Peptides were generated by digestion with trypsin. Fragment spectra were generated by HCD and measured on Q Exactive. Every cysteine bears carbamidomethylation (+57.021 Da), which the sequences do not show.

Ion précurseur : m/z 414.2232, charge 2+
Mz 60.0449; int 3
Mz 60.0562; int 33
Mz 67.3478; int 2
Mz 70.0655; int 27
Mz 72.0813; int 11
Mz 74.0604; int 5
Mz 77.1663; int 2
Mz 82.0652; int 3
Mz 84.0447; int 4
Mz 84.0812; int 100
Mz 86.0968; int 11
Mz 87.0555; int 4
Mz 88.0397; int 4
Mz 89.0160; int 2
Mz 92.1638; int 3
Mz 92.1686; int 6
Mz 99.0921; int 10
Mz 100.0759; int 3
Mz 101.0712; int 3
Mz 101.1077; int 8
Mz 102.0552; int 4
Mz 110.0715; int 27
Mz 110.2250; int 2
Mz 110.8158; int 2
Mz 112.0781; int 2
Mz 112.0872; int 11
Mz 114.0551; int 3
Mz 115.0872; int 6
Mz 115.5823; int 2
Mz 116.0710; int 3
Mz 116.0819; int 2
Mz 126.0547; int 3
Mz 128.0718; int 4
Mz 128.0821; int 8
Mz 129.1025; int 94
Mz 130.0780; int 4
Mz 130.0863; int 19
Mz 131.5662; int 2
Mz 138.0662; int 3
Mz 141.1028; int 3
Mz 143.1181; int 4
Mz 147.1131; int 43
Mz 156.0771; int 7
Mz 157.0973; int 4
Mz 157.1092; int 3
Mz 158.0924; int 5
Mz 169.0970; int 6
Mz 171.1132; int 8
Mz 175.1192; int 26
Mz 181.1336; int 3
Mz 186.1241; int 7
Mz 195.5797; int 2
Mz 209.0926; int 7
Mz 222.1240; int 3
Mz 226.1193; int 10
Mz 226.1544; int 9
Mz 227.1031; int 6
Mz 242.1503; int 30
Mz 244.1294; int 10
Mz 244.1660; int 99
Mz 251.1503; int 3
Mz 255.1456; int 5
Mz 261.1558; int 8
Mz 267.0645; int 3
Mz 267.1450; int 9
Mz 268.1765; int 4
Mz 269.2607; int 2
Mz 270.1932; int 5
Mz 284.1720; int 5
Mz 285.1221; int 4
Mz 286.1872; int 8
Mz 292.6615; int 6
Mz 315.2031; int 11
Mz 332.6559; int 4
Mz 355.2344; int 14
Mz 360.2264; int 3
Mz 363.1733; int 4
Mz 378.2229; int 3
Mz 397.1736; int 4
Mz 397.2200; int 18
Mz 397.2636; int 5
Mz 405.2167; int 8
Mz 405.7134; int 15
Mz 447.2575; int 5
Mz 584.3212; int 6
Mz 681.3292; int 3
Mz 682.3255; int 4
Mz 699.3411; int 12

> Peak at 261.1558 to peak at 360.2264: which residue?
The step is 99.0706; valine (V) has residue mass 99.0684 and matches it.

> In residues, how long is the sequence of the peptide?
It has 7 residues.

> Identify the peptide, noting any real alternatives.
1. KDHSVNK	secure

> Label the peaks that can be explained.
84.0812 immonium K-NH3, 129.1025 y1-H2O, 147.1131 y1, 110.0715 immonium H, 130.0863 y1-NH3, 405.7134 prec-NH3++, 699.3411 y6, 72.0813 immonium V, 226.1193 b2-H2O, 244.1294 b2, 101.1077 a1, 261.1558 y2, 405.2167 prec-H2O++, 292.6615 y5++, 227.1031 b2-NH3, 584.3212 y5, 447.2575 y4, 88.0397 immonium D, 682.3255 y6-NH3, 332.6559 b6-NH3++, 363.1733 b3-H2O, 87.0555 immonium N, 60.0449 immonium S, 360.2264 y3, 681.3292 b6

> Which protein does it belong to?
Lymphocyte antigen 6H (Ly6h, Q9WUC3), residues 64 to 70.

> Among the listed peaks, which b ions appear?
b2 and b6.